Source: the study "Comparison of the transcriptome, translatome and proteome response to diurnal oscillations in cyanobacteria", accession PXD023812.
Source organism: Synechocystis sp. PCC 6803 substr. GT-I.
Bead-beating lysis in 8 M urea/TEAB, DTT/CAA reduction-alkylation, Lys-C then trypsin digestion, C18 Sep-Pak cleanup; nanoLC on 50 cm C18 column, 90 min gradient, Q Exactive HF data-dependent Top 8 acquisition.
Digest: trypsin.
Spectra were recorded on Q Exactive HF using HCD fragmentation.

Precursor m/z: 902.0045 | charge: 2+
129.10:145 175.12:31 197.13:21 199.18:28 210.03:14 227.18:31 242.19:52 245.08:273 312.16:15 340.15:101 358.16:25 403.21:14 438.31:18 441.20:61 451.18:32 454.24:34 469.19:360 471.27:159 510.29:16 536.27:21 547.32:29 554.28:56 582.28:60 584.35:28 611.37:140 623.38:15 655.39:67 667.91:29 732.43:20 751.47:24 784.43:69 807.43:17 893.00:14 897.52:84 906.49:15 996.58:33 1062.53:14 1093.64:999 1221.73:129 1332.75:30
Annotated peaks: 1093.64 = y10, 469.19 = b4, 245.08 = DE internal, 471.27 = y4, 611.37 = y11++, 1221.73 = y11, 340.15 = b3, 897.52 = y8, 784.43 = y7, 655.39 = y6, 441.20 = a4, 582.28 = b5, 554.28 = a5, 242.19 = IK internal, 454.24 = y4-NH3, 996.58 = y9, 451.18 = b4-H2O, 175.12 = y1, 1332.75 = b12, 667.91 = y12++, 547.32 = y10++, 584.35 = y5, 358.16 = IDE internal, 197.13 = a2, 732.43 = y13++, 438.31 = IKPV internal, 807.43 = b7, 510.29 = b9++, 623.38 = PVLEAI internal, 906.49 = b8, 312.16 = a3, 893.00 = precursor-H2O++
Ranked matches: {"[Gln->pyro-Glu]-QIDEIKPVLEAIPQAR": "99%"}
Modified residues: cyclisation to pyroglutamate on the N-terminus; Error: +0.4 ppm; Matched intensity: 91%; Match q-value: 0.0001; Precursor neutral mass: 1801.994 Da; Residues whose order the peaks leave open: Q1-D3, P13-A15